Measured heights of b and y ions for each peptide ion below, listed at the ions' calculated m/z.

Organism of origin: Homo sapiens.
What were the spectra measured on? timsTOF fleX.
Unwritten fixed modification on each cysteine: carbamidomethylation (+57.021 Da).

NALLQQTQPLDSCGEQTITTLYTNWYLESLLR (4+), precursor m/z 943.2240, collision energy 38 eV
-----
* 288.203	44 y2
* 299.171	100 b3
* 401.287	40 y3
* 412.255	27 b4
* 488.319	27 y4
* 540.298	39 y8²⁺
* 540.314	25 b5
* 617.362	33 y5
* 647.843	39 y10²⁺
* 668.373	44 b6
* 729.375	79 y11²⁺
* 730.446	28 y6
* 769.420	33 b7
* 836.441	15 y13²⁺
* 893.509	32 y7
* 897.479	40 b8
* 943.507	48 y15²⁺
* 994.030	36 y16²⁺
* 1079.588	25 y8
* 1107.616	24 b10
* 1193.631	15 y9
* 1222.643	29 b11
* 1332.136	55 y22²⁺
* 1655.769	18 b15
-----

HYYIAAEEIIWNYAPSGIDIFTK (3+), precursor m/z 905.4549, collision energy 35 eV
-----
* 301.130	34 b2
* 395.229	50 y3
* 464.193	24 b3
* 489.222	38 b8²⁺
* 489.269	100 y9²⁺
* 508.313	48 y4
* 545.764	15 b9²⁺
* 577.277	45 b4
* 602.306	39 b10²⁺
* 623.340	44 y5
* 648.314	5 b5
* 695.346	17 b11²⁺
* 719.351	6 b6
* 736.424	43 y6
* 752.367	39 b12²⁺
* 756.380	33 y13²⁺
* 793.445	48 y7
* 833.899	57 b13²⁺
* 848.394	24 b7
* 869.417	49 b14²⁺
* 880.477	25 y8
* 977.436	31 b8
* 977.530	40 y9
* 989.970	12 b17²⁺
* 1048.567	92 y10
* 1090.520	43 b9
* 1160.568	38 b20²⁺
* 1203.604	66 b10
* 1207.618	28 y21²⁺
* 1211.631	6 y11
* 1234.102	29 b21²⁺
* 1325.674	51 y12
* 1389.684	19 b11
* 1511.753	29 y13
-----

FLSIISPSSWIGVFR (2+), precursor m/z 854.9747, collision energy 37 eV
-----
* 261.160	70 b2
* 322.187	64 y2
* 348.192	41 b3
* 461.276	63 b4
* 478.277	43 y4
* 574.360	63 b5
* 591.361	50 y5
* 661.392	49 b6
* 845.477	100 b8
* 864.473	70 y7
* 932.509	24 b9
* 1048.557	62 y9
* 1135.589	94 y10
* 1248.674	31 y11
* 1288.694	32 b12
* 1361.758	23 y12
* 1448.790	40 y13
-----

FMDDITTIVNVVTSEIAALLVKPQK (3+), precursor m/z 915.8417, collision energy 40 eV
-----
* 275.171	13 y2
* 279.116	22 b2
* 394.143	30 b3
* 500.319	16 y4
* 509.170	34 b4
* 540.861	17 y10²⁺
* 599.388	16 y5
* 622.254	39 b5
* 699.422	20 y13²⁺
* 712.472	11 y6
* 723.302	13 b6
* 748.956	23 y14²⁺
* 798.490	13 y15²⁺
* 824.349	24 b7
* 825.556	2 y7
* 855.512	21 y16²⁺
* 896.593	14 y8
* 905.046	34 y17²⁺
* 937.434	13 b8
* 961.588	35 y18²⁺
* 967.630	24 y9
* 1012.112	27 y19²⁺
* 1036.502	4 b9
* 1062.635	100 y20²⁺
* 1080.714	2 y10
* 1119.178	2 y21²⁺
* 1176.691	11 y22²⁺
* 1234.205	30 y23²⁺
* 1249.613	13 b11
* 1296.789	6 y12
* 1299.725	9 y24²⁺
* 1300.206	13 b24²⁺
* 1348.682	14 b12
* 1397.836	19 y13
* 1496.905	6 y14
-----

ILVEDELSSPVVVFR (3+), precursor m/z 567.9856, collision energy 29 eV
-----
* 322.187	59 y2
* 358.726	35 y6²⁺
* 421.256	100 y3
* 520.324	96 y4
* 566.822	91 y10²⁺
* 570.313	52 b5
* 619.393	53 y5
* 699.356	52 b6
* 716.445	60 y6
* 803.477	24 y7
* 890.509	18 y8
* 899.472	36 b8
* 986.504	18 b9
* 1003.594	67 y9
-----

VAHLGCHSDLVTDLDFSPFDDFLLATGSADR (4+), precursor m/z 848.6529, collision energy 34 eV
-----
* 361.183	66 y3
* 421.256	29 b4
* 448.215	55 y4
* 452.248	51 y9²⁺
* 505.237	94 y5
* 595.293	64 b11²⁺
* 606.284	89 y6
* 645.817	77 b12²⁺
* 677.321	60 y7
* 703.330	34 b13²⁺
* 759.872	48 b14²⁺
* 762.870	45 y14²⁺
* 790.405	42 y8
* 806.386	41 y15²⁺
* 817.386	35 b15²⁺
* 890.920	53 b16²⁺
* 903.489	35 y9
* 934.436	100 b17²⁺
* 1050.558	7 y10
* 1056.496	43 b19²⁺
* 1171.523	38 b21²⁺
* 1245.057	37 b22²⁺
* 1290.626	32 b12
* 1301.600	40 b23²⁺
* 1358.142	33 b24²⁺
* 1393.660	44 b25²⁺
* 1427.680	15 y13
* 1524.733	12 y14
-----

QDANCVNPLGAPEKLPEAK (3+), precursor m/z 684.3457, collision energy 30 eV
-----
* 589.203	47 b5
* 625.361	54 y12²⁺
* 682.383	100 y13²⁺
* 731.917	55 y14²⁺
* 802.315	33 b7
* 811.932	75 y15²⁺
* 904.472	46 y17²⁺
* 911.520	45 y8
* 1039.578	39 y10
-----

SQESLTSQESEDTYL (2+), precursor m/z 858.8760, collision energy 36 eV
-----
* 295.165	59 y2
* 345.140	48 b3
* 432.173	45 b4
* 511.240	77 y4
* 545.257	32 b5
* 646.304	30 b6
* 727.314	68 y6
* 733.336	100 b7
* 856.357	30 y7
* 861.395	41 b8
* 984.416	23 y8
* 990.437	18 b9
* 1071.448	37 y9
* 1077.469	57 b10
* 1172.495	54 y10
* 1206.512	34 b11
* 1321.539	30 b12
* 1422.587	42 b13
-----

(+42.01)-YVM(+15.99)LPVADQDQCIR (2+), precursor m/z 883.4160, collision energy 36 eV
-----
* 452.185	100 b3
* 565.269	80 b4
* 761.390	30 b6
* 819.378	35 y6
* 832.427	35 b7
* 934.405	18 y7
* 1005.442	38 y8
* 1104.510	42 y9
* 1201.563	58 y10
-----

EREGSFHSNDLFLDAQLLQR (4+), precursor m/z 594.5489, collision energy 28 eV
-----
* 303.178	14 y2
* 415.194	36 b3
* 416.262	60 y3
* 422.238	71 y7²⁺
* 522.728	50 b9²⁺
* 529.346	82 y4
* 559.247	30 b5
* 580.242	93 b10²⁺
* 636.784	64 b11²⁺
* 657.404	52 y5
* 706.315	26 b6
* 710.318	69 b12²⁺
* 728.441	37 y6
* 766.860	37 b13²⁺
* 824.374	68 b14²⁺
* 843.374	15 b7
* 843.468	100 y7
* 859.892	60 b15²⁺
* 923.921	83 b16²⁺
* 956.552	31 y8
* 980.463	31 b17²⁺
* 1159.476	36 b10
* 1272.560	25 b11
-----